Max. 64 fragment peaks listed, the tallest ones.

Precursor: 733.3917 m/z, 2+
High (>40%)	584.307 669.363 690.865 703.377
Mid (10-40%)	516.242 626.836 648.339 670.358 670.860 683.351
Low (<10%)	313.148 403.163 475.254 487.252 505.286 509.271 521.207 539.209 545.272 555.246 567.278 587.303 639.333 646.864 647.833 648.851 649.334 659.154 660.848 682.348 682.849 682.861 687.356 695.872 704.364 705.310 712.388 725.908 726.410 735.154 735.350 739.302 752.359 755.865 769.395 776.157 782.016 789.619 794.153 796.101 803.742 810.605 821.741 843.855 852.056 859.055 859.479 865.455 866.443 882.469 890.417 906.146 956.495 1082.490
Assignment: SSNNLGPVLPPTNVG
Assignment confidence: 90%
Modified residues: none | Molecular formula: C63H104N18O22 | Mass error: +7.9 ppm | Share of listed intensity explained: 23% | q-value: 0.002 | Protein's organism: Mus musculus
Fragment assignments: y_5 at 487.252; y_6 at 584.307; b_4 at 403.163; b_5 at 516.242; b_8 at 769.395; b_9 at 882.469; y_6-NH3 at 567.278; b_6-H2O at 555.246; b_8-NH3 at 752.359; b_9-NH3 at 865.455; int(PPTNV) at 509.271

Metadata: Origin (species): Mus musculus. Recorded for this sample: material: pancreas; extract: endogenous peptide extract. Prep note: protease digestion skipped. Measurements were performed with timsTOF HT as the instrument.